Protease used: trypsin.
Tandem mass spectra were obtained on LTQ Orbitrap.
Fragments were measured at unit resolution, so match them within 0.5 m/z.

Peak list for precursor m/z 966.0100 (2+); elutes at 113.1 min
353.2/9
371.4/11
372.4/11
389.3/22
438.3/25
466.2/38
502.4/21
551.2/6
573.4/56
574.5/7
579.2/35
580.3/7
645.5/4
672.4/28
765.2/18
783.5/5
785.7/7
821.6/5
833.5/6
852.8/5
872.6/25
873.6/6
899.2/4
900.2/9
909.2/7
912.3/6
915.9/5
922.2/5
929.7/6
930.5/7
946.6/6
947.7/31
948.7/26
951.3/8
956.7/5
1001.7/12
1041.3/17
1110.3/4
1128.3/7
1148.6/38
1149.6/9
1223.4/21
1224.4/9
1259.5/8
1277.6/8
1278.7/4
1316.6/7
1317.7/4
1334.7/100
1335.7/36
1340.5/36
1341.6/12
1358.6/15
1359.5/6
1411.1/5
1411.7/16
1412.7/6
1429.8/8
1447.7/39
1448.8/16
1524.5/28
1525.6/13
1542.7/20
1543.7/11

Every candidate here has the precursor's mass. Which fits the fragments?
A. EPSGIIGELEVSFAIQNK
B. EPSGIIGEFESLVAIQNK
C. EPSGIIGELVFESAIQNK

Select B (EPSGIIGEFESLVAIQNK). Compare the matched b and y ions: 14 for A, 19 for B and 14 for C.

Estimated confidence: almost certain
Peak identities:
389.3  y3
502.4  y4
573.4  y5
672.4  y6
785.7  y7
872.6  y8
1001.7  y9
1148.6  y10
1277.6  y11
1334.7  y12
1447.7  y13
783.5  b8
930.5  b9
1358.6  b13
1542.7  b15
1316.6  y12-18
353.2  b4-18
466.2  b5-18
579.2  b6-18
765.2  b8-18
912.3  b9-18
1411.7  b14-18
371.4  b4 or y3-18
574.5  y5 iso1
580.3  b6-18 iso1
873.6  y8 iso1
1149.6  y10 iso1
1278.7  y11 iso1
1335.7  y12 iso1
1359.5  b13 iso1
1412.7  b14-18 iso1
1448.8  y13 iso1
1543.7  b15 iso1